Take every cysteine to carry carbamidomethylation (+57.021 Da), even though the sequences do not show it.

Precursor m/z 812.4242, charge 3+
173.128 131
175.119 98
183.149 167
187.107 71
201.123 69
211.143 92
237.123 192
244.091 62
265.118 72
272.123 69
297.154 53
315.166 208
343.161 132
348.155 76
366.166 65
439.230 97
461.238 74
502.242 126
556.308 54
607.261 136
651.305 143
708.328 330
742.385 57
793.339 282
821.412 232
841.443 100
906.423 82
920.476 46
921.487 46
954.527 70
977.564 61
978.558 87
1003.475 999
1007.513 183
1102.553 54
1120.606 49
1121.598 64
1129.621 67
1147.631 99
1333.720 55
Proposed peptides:
#1 TYTILKPVSGSWVPLWSQGCR (prob. 0.90)
PTMs: only the fixed ones
Elemental formula: C112H171N29O30S
Calculated mass: 2434.2467 Da
Error: +1.7 ppm
Share of listed intensity explained: 61%
Cleavages seen: 9 of 20
Observed mass: 2434.251 Da
Ion assignments: y1 at 175.119 | y5 at 607.261 | y6 at 793.339 | y7 at 906.423 | y8 at 1003.475 | y8^2+ at 502.242 | y9 at 1102.553 | b2 at 265.118 | b3 at 366.166 | b11 at 1147.631 | b12 at 1333.720 | y12-NH3^2+ at 708.328 | b3-H2O at 348.155 | b4-H2O at 461.238 | b11-H2O at 1129.621 | a2 at 237.123 | int PL-CO at 183.149 | int VS at 187.107 | int PL at 211.143

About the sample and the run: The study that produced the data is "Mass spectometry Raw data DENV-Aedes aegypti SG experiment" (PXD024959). The study covers Aedes aegypti and Dengue virus. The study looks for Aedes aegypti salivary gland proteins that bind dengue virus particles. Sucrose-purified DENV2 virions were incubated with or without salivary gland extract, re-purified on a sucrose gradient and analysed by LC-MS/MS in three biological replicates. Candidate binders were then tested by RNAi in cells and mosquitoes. Digest: trypsin.